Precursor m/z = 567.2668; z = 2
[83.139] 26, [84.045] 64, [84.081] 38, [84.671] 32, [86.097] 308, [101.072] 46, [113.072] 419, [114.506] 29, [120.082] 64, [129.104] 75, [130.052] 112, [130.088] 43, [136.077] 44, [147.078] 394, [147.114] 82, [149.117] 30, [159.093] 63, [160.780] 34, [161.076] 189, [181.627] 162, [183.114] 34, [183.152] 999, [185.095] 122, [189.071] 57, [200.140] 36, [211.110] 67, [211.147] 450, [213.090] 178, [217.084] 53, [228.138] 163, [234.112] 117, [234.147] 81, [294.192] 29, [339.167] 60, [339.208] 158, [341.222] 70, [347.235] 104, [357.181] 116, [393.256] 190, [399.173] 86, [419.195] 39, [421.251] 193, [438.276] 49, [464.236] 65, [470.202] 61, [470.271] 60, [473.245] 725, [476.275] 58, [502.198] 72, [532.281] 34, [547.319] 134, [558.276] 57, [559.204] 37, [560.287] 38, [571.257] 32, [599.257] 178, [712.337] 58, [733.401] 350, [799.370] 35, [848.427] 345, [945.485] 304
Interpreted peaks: {"y_8 2+": 473.245, "y_6": 733.401, "y_7": 848.427, "imm. L/I": 86.097, "y_8": 945.485, "a_2": 161.076, "internal PDWAE": 599.257, "y_5": 547.319, "y_3": 347.235, "internal PDW": 399.173, "y_1": 147.114, "y_2": 234.147, "y_1-H2O": 129.104, "internal DWAE": 502.198, "y_8-H2O 2+": 464.236, "imm. E-H2O": 84.045, "imm. W": 159.093, "internal PDWAEI": 712.337, "y_4": 476.275, "precursor-H2O 2+": 558.276, "b_2": 189.071, "y_1-NH3": 130.088, "imm. K-NH3": 84.081}
Match: GMPDWAEISK (99%)
Mods: none
Theoretical neutral mass: 1132.5223 Da
Precursor mass error: -2.9 ppm
Backbone bonds with an ion: 8 of 9
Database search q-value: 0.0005
Precursor neutral mass: 1132.519 Da
Residues whose order the peaks leave open: G1-M2

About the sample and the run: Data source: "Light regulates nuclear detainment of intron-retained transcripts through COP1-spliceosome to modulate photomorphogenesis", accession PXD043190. Source organism: Arabidopsis thaliana. Recorded for this sample: genotype: DCS2 overexpression (YFP tag); treatment: immunoprecipitation bait DCS2 (YFP tag). Digest: trypsin. Fragmentation was carried out by HCD, with Orbitrap Fusion as the instrument.